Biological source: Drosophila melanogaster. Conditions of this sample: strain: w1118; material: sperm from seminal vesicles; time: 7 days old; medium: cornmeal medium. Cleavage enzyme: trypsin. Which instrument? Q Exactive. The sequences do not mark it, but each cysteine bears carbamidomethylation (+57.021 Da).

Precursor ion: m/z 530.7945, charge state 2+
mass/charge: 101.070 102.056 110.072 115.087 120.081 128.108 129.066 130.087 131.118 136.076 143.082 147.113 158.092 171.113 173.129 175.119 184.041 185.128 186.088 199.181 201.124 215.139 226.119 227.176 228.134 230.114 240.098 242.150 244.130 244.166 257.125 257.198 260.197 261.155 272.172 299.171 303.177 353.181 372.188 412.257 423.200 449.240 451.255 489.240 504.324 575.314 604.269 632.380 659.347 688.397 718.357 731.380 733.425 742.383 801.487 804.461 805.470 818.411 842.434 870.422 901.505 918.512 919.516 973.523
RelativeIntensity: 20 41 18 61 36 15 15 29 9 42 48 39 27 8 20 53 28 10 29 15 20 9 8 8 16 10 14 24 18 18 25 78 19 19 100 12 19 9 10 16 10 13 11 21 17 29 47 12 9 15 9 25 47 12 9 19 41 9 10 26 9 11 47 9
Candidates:
#1 AANATQMLLK 99%
Theoretical neutral mass: 1059.5747 Da; Bond coverage: 7 of 9; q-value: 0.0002; Residues whose order the peaks leave open: M7-L8
Assigned peaks:
115.087,a2
143.082,b2
733.425,y6
147.113,y1
130.087,y1-NH3
257.125,b3
101.070,immonium Q
804.461,y7
260.197,y2
504.324,y4
240.098,b3-NH3
632.380,y5
918.512,y8